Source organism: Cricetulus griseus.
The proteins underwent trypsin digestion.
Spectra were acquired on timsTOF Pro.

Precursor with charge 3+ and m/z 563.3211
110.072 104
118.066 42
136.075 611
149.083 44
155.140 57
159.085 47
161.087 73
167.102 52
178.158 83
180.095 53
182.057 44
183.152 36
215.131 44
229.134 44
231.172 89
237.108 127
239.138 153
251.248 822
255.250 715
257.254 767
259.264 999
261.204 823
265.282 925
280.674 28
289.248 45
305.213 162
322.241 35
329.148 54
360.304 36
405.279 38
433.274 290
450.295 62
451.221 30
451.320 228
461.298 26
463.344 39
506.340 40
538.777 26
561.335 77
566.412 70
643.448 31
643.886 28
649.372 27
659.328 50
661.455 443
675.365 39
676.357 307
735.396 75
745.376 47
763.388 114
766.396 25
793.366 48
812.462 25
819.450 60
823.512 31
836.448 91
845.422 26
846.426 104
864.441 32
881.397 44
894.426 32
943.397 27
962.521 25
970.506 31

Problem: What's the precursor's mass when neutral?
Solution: A neutral mass of 1686.941 Da follows from (m/z − 1.00728) × 3.

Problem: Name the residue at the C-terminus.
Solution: K, lysine.

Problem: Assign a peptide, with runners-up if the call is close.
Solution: [TMTpro]-QQDSTYPIK[TMTpro], probability 0.99

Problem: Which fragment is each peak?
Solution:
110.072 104 none
118.066 42 none
136.075 611 imm(Y)
149.083 44 none
155.140 57 none
159.085 47 none
161.087 73 none
167.102 52 none
178.158 83 none
180.095 53 none
182.057 44 none
183.152 36 none
215.131 44 none
229.134 44 none
231.172 89 none
237.108 127 none
239.138 153 none
251.248 822 none
255.250 715 none
257.254 767 none
259.264 999 none
261.204 823 none
265.282 925 none
280.674 28 none
289.248 45 none
305.213 162 cleaved tag
322.241 35 none
329.148 54 none
360.304 36 none
405.279 38 a1
433.274 290 b1
450.295 62 none
451.221 30 none
451.320 228 y1
461.298 26 none
463.344 39 none
506.340 40 none
538.777 26 none
561.335 77 b2
566.412 70 none
643.448 31 y3-H2O
643.886 28 none
649.372 27 none
659.328 50 b3-NH3
661.455 443 y3
675.365 39 none
676.357 307 b3
735.396 75 a4
745.376 47 b4-H2O
763.388 114 b4
766.396 25 none
793.366 48 none
812.462 25 none
819.450 60 none
823.512 31 none
836.448 91 a5
845.422 26 none
846.426 104 b5-H2O
864.441 32 b5
881.397 44 none
894.426 32 none
943.397 27 none
962.521 25 none
970.506 31 none